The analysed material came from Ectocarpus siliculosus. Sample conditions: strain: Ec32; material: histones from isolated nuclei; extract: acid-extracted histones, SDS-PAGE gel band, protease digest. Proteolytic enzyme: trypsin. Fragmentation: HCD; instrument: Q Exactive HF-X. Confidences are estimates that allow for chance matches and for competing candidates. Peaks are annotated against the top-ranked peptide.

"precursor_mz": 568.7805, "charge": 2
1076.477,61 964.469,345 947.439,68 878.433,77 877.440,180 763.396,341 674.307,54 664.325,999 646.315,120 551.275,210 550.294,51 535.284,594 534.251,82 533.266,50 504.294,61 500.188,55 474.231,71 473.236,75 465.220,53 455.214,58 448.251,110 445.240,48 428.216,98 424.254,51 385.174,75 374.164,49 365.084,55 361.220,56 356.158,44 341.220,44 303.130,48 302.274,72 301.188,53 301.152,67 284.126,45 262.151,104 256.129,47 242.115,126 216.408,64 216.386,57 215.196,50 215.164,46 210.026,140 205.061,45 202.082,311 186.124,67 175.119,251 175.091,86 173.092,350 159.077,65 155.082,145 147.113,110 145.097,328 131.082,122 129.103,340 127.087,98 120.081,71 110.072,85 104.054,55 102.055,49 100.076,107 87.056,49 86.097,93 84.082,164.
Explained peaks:
175.119  y1+
262.151  y2+
361.220  y3+
448.251  y4+
535.284  y5+
664.325  y6+
763.396  y7+
877.440  y8+
964.469  y9+
533.266  y10++
173.092  b2+
374.164  b4+
473.236  b5+
646.315  y6-H2O+
947.439  y9-NH3+
474.231  y9-NH3++
155.082  b2-H2O+
242.115  b3-H2O+
356.158  b4-H2O+
145.097  a2+
445.240  a5+
202.082  SN internal
301.152  SNV internal
303.130  TSN internal
87.056  N immonium
102.055  E immonium
First choice: ATSNVESSVSR
Certainty: 99%
Close rivals: none
Modifications: none | Molecular formula: C44H77N15O20 | Precursor error: -0.4 ppm | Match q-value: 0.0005 | Organism: Ectocarpus siliculosus | Peptide ends: one end was not made by the enzyme | Order taken from the database: none